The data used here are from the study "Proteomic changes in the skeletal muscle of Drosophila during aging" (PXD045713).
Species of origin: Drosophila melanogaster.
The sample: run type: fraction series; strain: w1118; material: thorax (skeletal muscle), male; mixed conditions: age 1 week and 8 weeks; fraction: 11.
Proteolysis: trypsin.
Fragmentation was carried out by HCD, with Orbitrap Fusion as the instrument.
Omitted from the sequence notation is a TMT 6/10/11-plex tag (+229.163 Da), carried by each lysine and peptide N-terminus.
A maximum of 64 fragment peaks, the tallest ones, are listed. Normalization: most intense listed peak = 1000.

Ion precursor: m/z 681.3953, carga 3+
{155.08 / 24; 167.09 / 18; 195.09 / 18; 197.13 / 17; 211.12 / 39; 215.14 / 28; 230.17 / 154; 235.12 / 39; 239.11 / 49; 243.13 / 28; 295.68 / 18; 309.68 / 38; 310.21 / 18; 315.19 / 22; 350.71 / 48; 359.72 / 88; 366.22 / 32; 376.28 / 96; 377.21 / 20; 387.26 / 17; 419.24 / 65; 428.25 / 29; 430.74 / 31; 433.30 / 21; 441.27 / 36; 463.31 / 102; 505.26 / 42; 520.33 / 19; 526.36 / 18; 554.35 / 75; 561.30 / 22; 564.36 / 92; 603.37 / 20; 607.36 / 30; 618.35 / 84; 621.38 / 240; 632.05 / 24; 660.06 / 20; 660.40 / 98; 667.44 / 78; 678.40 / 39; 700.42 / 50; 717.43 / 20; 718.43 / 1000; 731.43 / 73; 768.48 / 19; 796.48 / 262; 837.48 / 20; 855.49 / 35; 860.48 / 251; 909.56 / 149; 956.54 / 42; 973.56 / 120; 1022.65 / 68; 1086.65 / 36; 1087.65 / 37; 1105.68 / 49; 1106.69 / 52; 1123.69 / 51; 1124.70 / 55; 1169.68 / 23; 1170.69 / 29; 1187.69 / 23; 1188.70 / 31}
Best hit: M[Oxidation]QLLEIITHPGTSK
Assignment confidence: almost certain
Other candidates: none in contention
Mods: oxidation on M1; Elemental formula: C85[13C]8H158N20[15N]2O26S; Theoretical neutral mass: 2041.1647 Da; Precursor error: -0.3 ppm; Bonds covered: 13 of 13; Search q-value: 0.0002; Protein: Trifunctional enzyme subunit alpha, mitochondrial (Mtpalpha, Q9V397); Location: 518-531; Order not fixed by the main ion series: none
Fragment assignments:
{155.08 / 24 [int PG]; 167.09 / 18 [unknown]; 195.09 / 18 [unknown]; 197.13 / 17 [int IT-H2O]; 211.12 / 39 [int TH-CO]; 215.14 / 28 [int IT]; 230.17 / 154 [whole tag]; 235.12 / 39 [int HP]; 239.11 / 49 [int TH]; 243.13 / 28 [int LE]; 295.68 / 18 [unknown]; 309.68 / 38 [unknown]; 310.21 / 18 [unknown]; 315.19 / 22 [unknown]; 350.71 / 48 [y5-H2O²⁺]; 359.72 / 88 [y5²⁺]; 366.22 / 32 [unknown]; 376.28 / 96 [y1]; 377.21 / 20 [b1]; 387.26 / 17 [unknown]; 419.24 / 65 [y6-H2O²⁺]; 428.25 / 29 [y6²⁺]; 430.74 / 31 [unknown]; 433.30 / 21 [unknown]; 441.27 / 36 [b2-CH4SO]; 463.31 / 102 [y2]; 505.26 / 42 [b2]; 520.33 / 19 [unknown]; 526.36 / 18 [unknown]; 554.35 / 75 [b3-CH4SO]; 561.30 / 22 [unknown]; 564.36 / 92 [y3]; 603.37 / 20 [y4-H2O]; 607.36 / 30 [unknown]; 618.35 / 84 [b3]; 621.38 / 240 [y4]; 632.05 / 24 [unknown]; 660.06 / 20 [p-CH4SO³⁺]; 660.40 / 98 [unknown]; 667.44 / 78 [b4-CH4SO]; 678.40 / 39 [unknown]; 700.42 / 50 [y5-H2O]; 717.43 / 20 [unknown]; 718.43 / 1000 [y5]; 731.43 / 73 [b4]; 768.48 / 19 [unknown]; 796.48 / 262 [b5-CH4SO]; 837.48 / 20 [y6-H2O]; 855.49 / 35 [y6]; 860.48 / 251 [b5]; 909.56 / 149 [b6-CH4SO]; 956.54 / 42 [y7]; 973.56 / 120 [b6]; 1022.65 / 68 [b7-CH4SO]; 1086.65 / 36 [b7]; 1087.65 / 37 [b7 13C]; 1105.68 / 49 [unknown]; 1106.69 / 52 [unknown]; 1123.69 / 51 [b8-CH4SO]; 1124.70 / 55 [b8-CH4SO 13C]; 1169.68 / 23 [b8-H2O]; 1170.69 / 29 [b8-H2O 13C]; 1187.69 / 23 [b8]; 1188.70 / 31 [b8 13C]}